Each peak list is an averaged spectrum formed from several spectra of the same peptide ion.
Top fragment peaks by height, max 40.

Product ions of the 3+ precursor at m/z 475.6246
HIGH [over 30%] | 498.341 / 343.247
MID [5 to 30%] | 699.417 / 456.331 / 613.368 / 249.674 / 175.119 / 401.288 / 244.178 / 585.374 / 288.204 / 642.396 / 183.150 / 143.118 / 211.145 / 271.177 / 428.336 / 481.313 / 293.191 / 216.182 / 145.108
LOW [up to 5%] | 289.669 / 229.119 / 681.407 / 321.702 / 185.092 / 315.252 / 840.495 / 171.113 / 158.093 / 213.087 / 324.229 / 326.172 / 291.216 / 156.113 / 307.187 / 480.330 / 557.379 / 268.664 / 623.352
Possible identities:
1. (itraq4)-VVLEGGIDPILR (prob. 0.99)
Mods: an iTRAQ 4-plex tag on the N-terminus; Formula: C62[13C]3H113N16[15N]O18; Explained intensity: 95%; Order taken from the database: none
Peak labels:
498.341: y4
343.247: b2
699.417: b6
456.331: b3
613.368: y5
249.674: y4²⁺
175.119: y1
401.288: y3
244.178: b1
585.374: b4
288.204: y2
642.396: b5
183.150: internal-PI-CO
143.118: internal-GI-CO
211.145: internal-PI
271.177: y2-NH3
428.336: a3
481.313: y4-NH3
216.182: a1
145.108: cleaved tag
229.119: internal-ID
681.407: b6-H2O
185.092: internal-DP-CO
315.252: a2
840.495: y8
171.113: internal-GI
158.093: y1-NH3
213.087: internal-DP
324.229: internal-PIL
326.172: internal-IDP
307.187: y5²⁺
480.330: y4-H2O
557.379: a4

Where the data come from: Derived from Plasmodium falciparum. Fragmentation used: HCD.